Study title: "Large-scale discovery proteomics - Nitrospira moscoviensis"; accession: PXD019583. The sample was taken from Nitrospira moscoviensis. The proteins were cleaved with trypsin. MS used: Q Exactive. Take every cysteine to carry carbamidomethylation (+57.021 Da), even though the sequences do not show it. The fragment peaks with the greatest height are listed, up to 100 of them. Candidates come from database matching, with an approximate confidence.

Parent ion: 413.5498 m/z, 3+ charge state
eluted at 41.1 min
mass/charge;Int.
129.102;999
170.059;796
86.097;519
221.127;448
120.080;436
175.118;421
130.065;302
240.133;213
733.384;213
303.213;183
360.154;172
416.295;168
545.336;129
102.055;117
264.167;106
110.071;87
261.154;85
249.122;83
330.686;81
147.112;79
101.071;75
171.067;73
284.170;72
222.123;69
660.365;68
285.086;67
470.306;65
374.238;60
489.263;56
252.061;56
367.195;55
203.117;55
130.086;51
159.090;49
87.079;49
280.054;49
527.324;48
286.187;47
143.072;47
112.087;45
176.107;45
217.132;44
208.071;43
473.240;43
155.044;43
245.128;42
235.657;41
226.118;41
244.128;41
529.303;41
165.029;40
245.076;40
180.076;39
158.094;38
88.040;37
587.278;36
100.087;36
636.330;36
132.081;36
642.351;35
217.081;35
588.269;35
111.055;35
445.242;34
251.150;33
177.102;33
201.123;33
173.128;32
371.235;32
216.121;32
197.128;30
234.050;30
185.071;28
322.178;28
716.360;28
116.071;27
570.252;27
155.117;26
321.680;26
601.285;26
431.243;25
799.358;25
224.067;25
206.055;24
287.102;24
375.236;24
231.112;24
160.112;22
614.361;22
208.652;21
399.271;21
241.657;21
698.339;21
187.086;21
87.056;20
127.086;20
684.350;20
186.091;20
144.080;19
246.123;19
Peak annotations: y1 +K = 147.112 | y2 +N = 261.154 | y3 +L = 374.238 | y4 +D = 489.263 | y5 +F = 636.330 | y6 +P = 733.384 | y6++ = 367.195 | y7++ +K = 431.243 | b2 +TF = 249.122 | y1-H2O = 129.102 | y1-NH3 = 130.086 | y2-NH3 = 244.128 | y6-NH3 = 716.360 | b2-H2O = 231.112 | b3-H2O = 360.154 | a2 = 221.127 | internal PFDL = 473.240 | internal PFDLN = 587.278 | imm(L/I) = 86.097 | imm(N) = 87.056 | imm(D) = 88.040 | imm(E) = 102.055 | imm(F) = 120.080
Proposed sequence: TFEKPFDLNK 0.99
Modifications: none
Molecular formula: C58H87N13O17
Monoisotopic mass: 1237.6343 Da
Precursor error: -5.4 ppm
Explained intensity: 42%
Backbone bonds with an ion: 8 of 9
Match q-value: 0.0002
Taxon: Nitrospira moscoviensis
Precursor neutral mass: 1237.628 Da